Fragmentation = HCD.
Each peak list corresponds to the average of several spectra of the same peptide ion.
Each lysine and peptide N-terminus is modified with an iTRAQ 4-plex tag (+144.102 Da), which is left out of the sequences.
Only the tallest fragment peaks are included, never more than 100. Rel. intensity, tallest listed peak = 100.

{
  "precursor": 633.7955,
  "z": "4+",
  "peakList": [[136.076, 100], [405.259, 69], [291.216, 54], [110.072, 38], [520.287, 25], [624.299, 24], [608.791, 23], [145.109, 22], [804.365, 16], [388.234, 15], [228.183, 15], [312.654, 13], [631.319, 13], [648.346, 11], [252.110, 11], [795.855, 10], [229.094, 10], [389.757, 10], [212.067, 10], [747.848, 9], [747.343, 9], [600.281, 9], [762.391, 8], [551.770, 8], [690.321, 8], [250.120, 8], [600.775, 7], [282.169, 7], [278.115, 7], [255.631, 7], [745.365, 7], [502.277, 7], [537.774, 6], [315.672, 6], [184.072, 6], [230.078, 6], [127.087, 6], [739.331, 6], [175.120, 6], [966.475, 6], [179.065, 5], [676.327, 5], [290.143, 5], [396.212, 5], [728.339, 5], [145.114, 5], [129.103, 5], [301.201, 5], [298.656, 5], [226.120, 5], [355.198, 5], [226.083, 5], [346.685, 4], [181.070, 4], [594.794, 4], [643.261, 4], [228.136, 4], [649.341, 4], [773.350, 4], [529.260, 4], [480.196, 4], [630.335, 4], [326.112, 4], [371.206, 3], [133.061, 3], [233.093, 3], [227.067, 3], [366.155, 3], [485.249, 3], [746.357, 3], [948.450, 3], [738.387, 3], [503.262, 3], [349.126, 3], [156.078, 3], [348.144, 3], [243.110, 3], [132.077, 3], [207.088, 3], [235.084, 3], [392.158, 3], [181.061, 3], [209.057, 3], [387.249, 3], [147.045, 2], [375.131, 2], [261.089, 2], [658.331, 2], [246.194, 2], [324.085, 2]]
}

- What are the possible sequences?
  HNNNINNHNYNNYNQDNK (almost certain)

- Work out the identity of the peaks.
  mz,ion
110.072,immonium H
136.076,immonium Y
145.109,intact tag
228.136,int NI
229.094,int NN
230.078,int DN
243.110,int NQ
250.120,int NY-CO
252.110,int NH
255.631,b_3++
278.115,int NY
282.169,b_1+
291.216,y_1+
312.654,b_4++
315.672,y_4-H2O++
366.155,int NNH
387.249,y_2-H2O+
388.234,y_2-NH3+
392.158,int NYN
396.212,b_2+
405.259,y_2+
480.196,int NNHN
502.277,y_3-H2O+
503.262,y_3-NH3+
520.287,y_3+
551.770,b_8++
600.281,b_9-NH3++
600.775,b_9-NH3++ iso1
608.791,b_9++
624.299,b_4+
630.335,y_4-H2O+
631.319,y_4-NH3+
648.346,y_4+
649.341,y_4+ iso1
690.321,b_10++
745.365,y_5-NH3+
746.357,y_5-NH3+ iso1
747.343,b_11++
747.848,b_11++ iso1
762.391,y_5+
795.855,b_12-NH3++
804.365,b_12++
948.450,b_7-NH3+

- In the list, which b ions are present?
  b1, b2, b3, b4, b8, b9, b10, b11 and b12.

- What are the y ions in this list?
  y1, y2, y3, y4 and y5.

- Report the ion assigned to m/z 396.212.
  Identity of m/z 396.212: b_2+ - the first 2 residues (HN), charge 1+.